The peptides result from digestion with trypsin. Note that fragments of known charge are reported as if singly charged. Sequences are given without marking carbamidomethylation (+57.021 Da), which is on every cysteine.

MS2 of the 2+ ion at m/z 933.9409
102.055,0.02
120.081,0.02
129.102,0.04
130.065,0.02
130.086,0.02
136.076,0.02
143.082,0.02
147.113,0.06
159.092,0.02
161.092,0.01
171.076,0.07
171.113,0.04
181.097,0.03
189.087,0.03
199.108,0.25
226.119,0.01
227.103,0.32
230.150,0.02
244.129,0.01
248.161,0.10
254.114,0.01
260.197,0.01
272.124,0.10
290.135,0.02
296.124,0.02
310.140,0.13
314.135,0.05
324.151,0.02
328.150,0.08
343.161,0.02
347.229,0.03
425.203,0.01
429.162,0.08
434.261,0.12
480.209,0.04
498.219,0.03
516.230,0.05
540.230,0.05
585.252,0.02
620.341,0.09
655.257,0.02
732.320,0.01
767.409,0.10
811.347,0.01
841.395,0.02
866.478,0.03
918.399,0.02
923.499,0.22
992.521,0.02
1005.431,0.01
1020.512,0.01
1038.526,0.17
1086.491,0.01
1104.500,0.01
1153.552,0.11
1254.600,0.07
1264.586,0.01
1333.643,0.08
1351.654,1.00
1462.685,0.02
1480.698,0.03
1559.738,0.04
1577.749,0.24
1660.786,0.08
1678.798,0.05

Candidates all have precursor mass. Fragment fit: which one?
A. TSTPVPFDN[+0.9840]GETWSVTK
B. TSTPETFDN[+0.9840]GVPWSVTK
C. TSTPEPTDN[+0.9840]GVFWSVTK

Answer: C, TSTPEPTDN[+0.9840]GVFWSVTK. b and y ions matched: 10 for A, 12 for B and 18 for C.

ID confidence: 0.99
Peak labels: {"147.113": "y1", "248.161": "y2", "347.229": "y3", "434.261": "y4", "620.341": "y5", "767.409": "y6", "866.478": "y7", "923.499": "y8", "1038.526": "y9", "1153.552": "y10", "1254.600": "y11", "1351.654": "y12", "1480.698": "y13", "1577.749": "y14", "1678.798": "y15", "189.087": "b2", "290.135": "b3", "516.230": "b5", "129.102": "y1-H2O", "130.086": "y1-NH3", "230.150": "y2-H2O", "1020.512": "y9-H2O", "1333.643": "y12-H2O", "1462.685": "y13-H2O", "1559.738": "y14-H2O", "1660.786": "y15-H2O", "171.076": "b2-H2O", "272.124": "b3-H2O", "498.219": "b5-H2O", "811.347": "b8-H2O", "161.092": "a2", "171.113": "int TP-CO", "181.097": "int TP-H2O", "199.108": "int TP", "227.103": "int PE", "296.124": "int PTD-H2O", "310.140": "int TPE-H2O", "314.135": "int PTD", "328.150": "int TPE", "425.203": "int TPEP", "429.162": "int PTDN[+0.9840]", "540.230": "int PEPTD", "585.252": "int PTDN[+0.9840]GV", "655.257": "int PEPTDN[+0.9840]", "102.055": "immonium E", "120.081": "immonium F", "159.092": "immonium W"}